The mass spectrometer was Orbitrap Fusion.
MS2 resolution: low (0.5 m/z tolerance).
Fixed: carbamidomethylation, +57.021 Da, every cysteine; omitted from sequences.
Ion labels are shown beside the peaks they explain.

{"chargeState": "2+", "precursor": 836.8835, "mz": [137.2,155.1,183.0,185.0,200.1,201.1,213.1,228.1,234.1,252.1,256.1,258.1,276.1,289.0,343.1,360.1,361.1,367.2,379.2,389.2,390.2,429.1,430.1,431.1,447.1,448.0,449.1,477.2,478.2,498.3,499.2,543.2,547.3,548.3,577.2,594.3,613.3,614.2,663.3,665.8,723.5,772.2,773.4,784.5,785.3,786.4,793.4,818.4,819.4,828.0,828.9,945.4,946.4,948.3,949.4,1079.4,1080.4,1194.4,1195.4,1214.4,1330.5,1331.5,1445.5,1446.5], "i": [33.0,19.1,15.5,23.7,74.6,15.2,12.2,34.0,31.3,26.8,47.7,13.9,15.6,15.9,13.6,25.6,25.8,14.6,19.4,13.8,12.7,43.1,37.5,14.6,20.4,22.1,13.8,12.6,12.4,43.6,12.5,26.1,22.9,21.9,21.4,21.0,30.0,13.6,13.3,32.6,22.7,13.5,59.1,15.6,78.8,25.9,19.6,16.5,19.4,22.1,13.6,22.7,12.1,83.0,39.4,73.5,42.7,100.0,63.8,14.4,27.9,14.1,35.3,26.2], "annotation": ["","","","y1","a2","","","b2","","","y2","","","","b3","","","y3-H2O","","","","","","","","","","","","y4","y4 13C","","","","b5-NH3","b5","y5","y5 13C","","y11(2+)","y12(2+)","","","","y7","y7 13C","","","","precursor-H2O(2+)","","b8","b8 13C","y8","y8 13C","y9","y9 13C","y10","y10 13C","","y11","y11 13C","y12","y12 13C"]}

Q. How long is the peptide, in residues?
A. 14 residues long.

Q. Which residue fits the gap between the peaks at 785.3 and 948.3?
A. A difference of 163.0 is observed; it matches tyrosine (Y), residue mass 163.1.

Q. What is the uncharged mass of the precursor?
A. Neutral mass = 2 × (m/z − 1.00728) = 1671.752 Da.

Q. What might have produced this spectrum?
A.
- NLDK(+8)DMYGDDLEAR(+10) (very high, 99%)

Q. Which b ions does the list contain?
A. b2, b3, b5 and b8.